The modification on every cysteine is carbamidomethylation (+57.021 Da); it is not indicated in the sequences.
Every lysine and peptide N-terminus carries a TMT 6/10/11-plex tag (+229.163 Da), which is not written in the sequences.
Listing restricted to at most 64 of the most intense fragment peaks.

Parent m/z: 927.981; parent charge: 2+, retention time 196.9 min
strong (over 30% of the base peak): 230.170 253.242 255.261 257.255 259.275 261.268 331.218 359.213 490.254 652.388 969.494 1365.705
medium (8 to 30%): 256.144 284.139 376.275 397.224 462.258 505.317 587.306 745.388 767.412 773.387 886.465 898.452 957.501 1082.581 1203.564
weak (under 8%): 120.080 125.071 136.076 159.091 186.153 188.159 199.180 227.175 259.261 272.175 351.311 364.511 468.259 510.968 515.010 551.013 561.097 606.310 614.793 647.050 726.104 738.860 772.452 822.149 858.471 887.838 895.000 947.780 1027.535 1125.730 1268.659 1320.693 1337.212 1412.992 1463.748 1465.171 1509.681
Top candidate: EMPWLAMDFEK [high]
Modifications: only the fixed ones
Theoretical neutral mass: 1853.9462 Da
Matched intensity: 51%
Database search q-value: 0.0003
Precursor neutral mass: 1853.947 Da
Fragment annotation: 376.275 is y_1 +K, 505.317 is y_2 +E, 652.388 is y_3 +F, 767.412 is y_4 +D, 898.452 is y_5 +M, 969.494 is y_6 +A, 1082.581 is y_7 +L, 1268.659 is y_8 +W, 1365.705 is y_9 +P, 359.213 is b_1 +E, 490.254 is b_2 +M, 587.306 is b_3 +P, 773.387 is b_4 +W, 886.465 is b_5 +L, 957.501 is b_6 +A, 1203.564 is b_8 +MD, 331.218 is a_1, 462.258 is a_2, 745.388 is a_4, 858.471 is a_5, 256.144 is int(PW-CO), 284.139 is int(PW), 397.224 is int(PWL), 468.259 is int(PWLA), 120.080 is imm. F, 159.091 is imm. W, 230.170 is cleaved tag

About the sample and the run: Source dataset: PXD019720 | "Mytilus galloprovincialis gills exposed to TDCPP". Biological source: Mytilus galloprovincialis. Sample details: run type: fraction series; material: gills; mixed conditions: control, solvent control (acetone) and TDCPP 10 µg/L at 7 and 28 days; extract: high pH reversed-phase peptide fraction; fraction: fraction 5. Digest: trypsin. The mass spectrometer was LTQ Orbitrap Elite.